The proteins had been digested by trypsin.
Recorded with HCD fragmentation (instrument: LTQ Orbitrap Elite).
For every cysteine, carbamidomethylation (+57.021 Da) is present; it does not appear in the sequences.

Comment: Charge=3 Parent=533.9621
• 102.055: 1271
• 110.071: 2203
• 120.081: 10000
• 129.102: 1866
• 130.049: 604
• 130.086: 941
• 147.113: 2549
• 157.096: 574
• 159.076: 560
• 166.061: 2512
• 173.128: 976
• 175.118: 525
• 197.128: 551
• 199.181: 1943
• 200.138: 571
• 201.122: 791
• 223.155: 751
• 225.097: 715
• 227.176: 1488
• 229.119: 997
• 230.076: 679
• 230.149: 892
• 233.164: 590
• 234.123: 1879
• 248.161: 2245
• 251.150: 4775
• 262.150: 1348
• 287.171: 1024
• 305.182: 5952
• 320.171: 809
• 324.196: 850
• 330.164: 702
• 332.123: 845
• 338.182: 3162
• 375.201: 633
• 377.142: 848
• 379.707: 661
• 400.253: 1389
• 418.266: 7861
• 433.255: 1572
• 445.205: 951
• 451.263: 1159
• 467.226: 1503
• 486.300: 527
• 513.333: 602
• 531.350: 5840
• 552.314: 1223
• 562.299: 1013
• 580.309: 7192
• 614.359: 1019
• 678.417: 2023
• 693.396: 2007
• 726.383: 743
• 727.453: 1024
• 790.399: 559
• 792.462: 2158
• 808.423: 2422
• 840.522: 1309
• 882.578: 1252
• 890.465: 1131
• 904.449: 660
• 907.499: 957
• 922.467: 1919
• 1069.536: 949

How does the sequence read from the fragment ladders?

The neutral mass is 1598.864 Da for the 3+ precursor at m/z 533.9621.

y series, read from the C-terminus, beginning at water plus a proton (19.018):
y1 147.113: +128.095 = K
y2 248.161: +101.048 = T
y3 305.182: +57.021 = G
y4 418.266: +113.084 = L/I
y5 531.350: +113.084 = L/I
y6 678.417: +147.067 = F
y7 792.462: +114.045 = N
y8 907.499: +115.037 = D
MH+ - last y ion: 692.37 = a gap, not read here

b ions in order from the N-terminus, measured from a proton (1.007):
b2 251.150: +250.143 = a gap, perhaps H + L/I
b3 338.182: +87.032 = S
b4 451.263: +113.081 = L/I
b5 580.309: +129.046 = E
b6 693.396: +113.087 = L/I
b7 808.423: +115.027 = D
b8 922.467: +114.044 = N
b9 1069.536: +147.069 = F

These singly charged ions give only part of the sequence: [250.143]SLELDNFLLGTK. Mass does not tell L from I, so L stands for either.

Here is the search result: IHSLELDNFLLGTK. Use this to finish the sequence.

250.143 = IH (calculated 250.143)
The peptide's calculated mass is 1598.867 Da.

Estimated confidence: 0.99
Labelled peaks:
102.055: immonium E
110.071: immonium H
120.081: immonium F
129.102: y1-H2O
130.086: y1-NH3
147.113: y1
159.076: GT internal
199.181: LL-CO internal
201.122: y4-NH3++
223.155: a2
225.097: HS internal
227.176: LL internal
229.119: LD internal
230.076: DN internal
230.149: y2-H2O
248.161: y2
251.150: b2
287.171: y3-H2O
305.182: y3
320.171: b3-H2O
330.164: SLE internal
338.182: b3
375.201: NFL internal
400.253: y4-H2O
418.266: y4
433.255: b4-H2O
451.263: b4
467.226: HSLE internal
513.333: y5-H2O
531.350: y5
552.314: a5
562.299: b5-H2O
580.309: b5
678.417: y6
693.396: b6
790.399: b7-H2O
792.462: y7
808.423: b7
890.465: y8-NH3
904.449: b8-H2O
907.499: y8
922.467: b8
1069.536: b9